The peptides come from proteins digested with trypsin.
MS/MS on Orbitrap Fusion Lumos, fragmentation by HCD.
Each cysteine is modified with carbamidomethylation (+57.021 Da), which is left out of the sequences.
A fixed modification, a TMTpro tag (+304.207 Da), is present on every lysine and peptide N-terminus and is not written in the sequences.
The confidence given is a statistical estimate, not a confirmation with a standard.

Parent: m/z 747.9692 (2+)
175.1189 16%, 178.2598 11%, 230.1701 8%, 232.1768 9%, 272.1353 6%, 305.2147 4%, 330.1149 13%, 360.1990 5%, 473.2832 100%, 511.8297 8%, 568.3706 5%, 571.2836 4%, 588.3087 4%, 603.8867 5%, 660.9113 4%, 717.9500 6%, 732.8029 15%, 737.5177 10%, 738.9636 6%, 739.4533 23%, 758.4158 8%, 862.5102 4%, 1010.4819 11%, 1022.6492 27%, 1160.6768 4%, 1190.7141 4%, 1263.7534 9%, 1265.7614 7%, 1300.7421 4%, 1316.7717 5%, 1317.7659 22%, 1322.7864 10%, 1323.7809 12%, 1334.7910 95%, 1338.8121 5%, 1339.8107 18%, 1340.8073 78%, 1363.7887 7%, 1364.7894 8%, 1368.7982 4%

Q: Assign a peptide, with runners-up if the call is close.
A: KGIDLANR
Probability correct: 0.99

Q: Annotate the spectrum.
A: 175.12 is y1 +R, 360.20 is y3 +AN, 473.28 is y4 +L, 588.31 is y5 +D, 758.42 is y7 +GI, 737.52 is b1 +K, 1022.65 is b4 +GID, 511.83 is b4²⁺, 568.37 is b5²⁺ +L, 603.89 is b6²⁺ +A, 660.91 is b7²⁺ +N, 272.14 is y2-NH3, 571.28 is y5-NH3, 738.96 is prec-H2O²⁺, 739.45 is prec-NH3²⁺, 305.21 is tag ion

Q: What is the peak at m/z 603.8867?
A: Assignment for m/z 603.8867: b6²⁺, i.e. the first 6 residues (KGIDLA), charge 2+.

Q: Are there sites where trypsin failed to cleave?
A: Uncut after K1; total 1.